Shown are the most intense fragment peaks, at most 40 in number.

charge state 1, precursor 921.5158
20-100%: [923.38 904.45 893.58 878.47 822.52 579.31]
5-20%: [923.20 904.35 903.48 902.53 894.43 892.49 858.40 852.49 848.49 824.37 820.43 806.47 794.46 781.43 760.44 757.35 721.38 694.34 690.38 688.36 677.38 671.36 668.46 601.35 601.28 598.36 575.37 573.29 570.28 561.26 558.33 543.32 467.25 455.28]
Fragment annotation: y5 (579.31); y7 +AA (721.38); b7 (688.36); p-H2O (903.48); p-NH3 (904.45)
Proposed peptide: SIAAPFTSK
Confidence: fairly high, 90%
Other candidates: n/a
PTMs: none
Chemical formula: C42H68N10O13
Theoretical neutral mass: 920.4967 Da
Precursor error: +12.8 ppm
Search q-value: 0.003
Organism: Homo sapiens
Observed mass: 920.509 Da
Order not fixed by the main ion series: S1-I2, P5-T7, S8-K9

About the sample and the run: Organism(s): Homo sapiens. Experimental condition: material: pancreatic islets; clinical group: non-diabetic donor; treatment: none (untreated); extract: HLA class I-bound peptides (W6/32 immunoprecipitation). No protease was added before measurement. Run on timsTOF SCP.